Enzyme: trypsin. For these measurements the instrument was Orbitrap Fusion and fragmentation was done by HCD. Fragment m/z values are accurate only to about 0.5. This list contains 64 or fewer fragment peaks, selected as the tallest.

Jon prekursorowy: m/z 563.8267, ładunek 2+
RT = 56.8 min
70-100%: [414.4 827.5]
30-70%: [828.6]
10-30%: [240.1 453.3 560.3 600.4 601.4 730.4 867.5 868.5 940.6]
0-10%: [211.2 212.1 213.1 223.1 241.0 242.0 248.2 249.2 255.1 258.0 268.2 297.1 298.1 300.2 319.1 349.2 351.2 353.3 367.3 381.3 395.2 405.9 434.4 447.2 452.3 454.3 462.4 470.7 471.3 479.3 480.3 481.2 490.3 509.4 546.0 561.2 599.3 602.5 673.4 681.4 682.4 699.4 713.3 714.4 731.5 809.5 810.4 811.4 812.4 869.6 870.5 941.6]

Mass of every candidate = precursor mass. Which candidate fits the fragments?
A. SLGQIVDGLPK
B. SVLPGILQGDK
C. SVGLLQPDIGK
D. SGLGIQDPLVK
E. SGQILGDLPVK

Candidate B: SVLPGILQGDK.

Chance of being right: 99%
Peaks accounted for: b3 at 300.2, y3 at 319.1, y8^2 at 414.4, y4 at 447.2, b5 at 454.3, y9^2 at 470.7, y5 at 560.3, y5 13C at 561.2, y6 at 673.4, y7 at 730.4, y7 13C at 731.5, y8-H2O at 809.5, y8-NH3 at 810.4, y8 at 827.5, y8 13C at 828.6, y9 at 940.6, y9 13C at 941.6